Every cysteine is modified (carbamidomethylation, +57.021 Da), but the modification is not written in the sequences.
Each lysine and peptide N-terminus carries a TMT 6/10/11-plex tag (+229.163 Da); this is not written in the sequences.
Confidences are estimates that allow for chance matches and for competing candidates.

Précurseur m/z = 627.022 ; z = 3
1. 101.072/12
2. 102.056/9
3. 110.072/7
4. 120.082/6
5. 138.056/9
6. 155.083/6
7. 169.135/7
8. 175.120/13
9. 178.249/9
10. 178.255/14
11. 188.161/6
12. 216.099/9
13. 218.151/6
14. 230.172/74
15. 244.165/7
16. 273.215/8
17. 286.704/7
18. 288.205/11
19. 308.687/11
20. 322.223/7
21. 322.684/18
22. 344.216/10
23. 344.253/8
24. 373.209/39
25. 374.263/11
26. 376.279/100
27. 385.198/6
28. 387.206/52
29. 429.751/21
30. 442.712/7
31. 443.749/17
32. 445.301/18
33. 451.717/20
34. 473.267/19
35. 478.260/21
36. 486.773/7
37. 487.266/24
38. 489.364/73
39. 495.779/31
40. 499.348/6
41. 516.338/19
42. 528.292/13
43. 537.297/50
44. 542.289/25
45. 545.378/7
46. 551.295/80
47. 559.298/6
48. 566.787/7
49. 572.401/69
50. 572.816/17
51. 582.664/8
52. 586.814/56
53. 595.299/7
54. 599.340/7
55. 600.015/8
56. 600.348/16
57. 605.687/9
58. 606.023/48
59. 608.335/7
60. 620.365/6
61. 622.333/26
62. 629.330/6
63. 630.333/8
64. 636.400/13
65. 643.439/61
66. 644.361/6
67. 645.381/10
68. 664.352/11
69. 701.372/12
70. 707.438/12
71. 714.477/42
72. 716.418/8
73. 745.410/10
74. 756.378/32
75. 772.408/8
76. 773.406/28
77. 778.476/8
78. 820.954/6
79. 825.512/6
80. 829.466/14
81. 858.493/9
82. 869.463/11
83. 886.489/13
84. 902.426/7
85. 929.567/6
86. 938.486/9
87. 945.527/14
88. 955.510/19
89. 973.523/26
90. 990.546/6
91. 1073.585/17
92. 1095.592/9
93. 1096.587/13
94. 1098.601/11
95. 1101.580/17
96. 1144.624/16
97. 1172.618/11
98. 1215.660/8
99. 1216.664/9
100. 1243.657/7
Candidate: REEELSQAAM(ox)LK (confident, 99%)
Elemental formula: C74[13C]8H141N19[15N]2O26S | Cleavages seen: 9 of 11 | Taxon: Desulfitobacterium hafniense | Observed mass: 1878.044 Da
Annotated peaks:
| m/z | ion |
|---|---|
| 376.28 | y1 |
| 489.36 | y2 |
| 636.40 | y3 |
| 707.44 | y4 |
| 778.48 | y5 |
| 644.36 | b3 |
| 322.68 | b3++ |
| 773.41 | b4 |
| 387.21 | b4++ |
| 886.49 | b5 |
| 443.75 | b5++ |
| 973.52 | b6 |
| 487.27 | b6++ |
| 1101.58 | b7 |
| 551.30 | b7++ |
| 1172.62 | b8 |
| 586.81 | b8++ |
| 1243.66 | b9 |
| 622.33 | b9++ |
| 572.40 | y3-CH4SO |
| 643.44 | y4-CH4SO |
| 714.48 | y5-CH4SO |
| 929.57 | y7-CH4SO |
| 756.38 | b4-NH3 |
| 869.46 | b5-NH3 |
| 955.51 | b6-H2O |
| 478.26 | b6-H2O++ |
| 542.29 | b7-H2O++ |
| 745.41 | a4 |
| 858.49 | a5 |
| 945.53 | a6 |
| 1073.59 | a7 |
| 1144.62 | a8 |
| 1215.66 | a9 |
| 605.69 | parent-CH4SO+++ |
| 101.07 | Q immonium |
| 102.06 | E immonium |
| 230.17 | tag ion |
| 1216.66 | a9 isotope |

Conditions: The sample material stems from Desulfitobacterium hafniense DCB-2. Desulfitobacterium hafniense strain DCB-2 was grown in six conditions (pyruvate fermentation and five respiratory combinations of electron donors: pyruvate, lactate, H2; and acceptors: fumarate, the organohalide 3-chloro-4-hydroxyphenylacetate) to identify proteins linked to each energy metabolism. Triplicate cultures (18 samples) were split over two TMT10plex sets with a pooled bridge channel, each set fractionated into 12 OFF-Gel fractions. Recorded for this sample: strain: DCB-2; material: cells; extract: OFF-Gel peptide fraction; fraction: 02. The sample was digested using trypsin. Instrument: Orbitrap Fusion Lumos; fragmentation: HCD.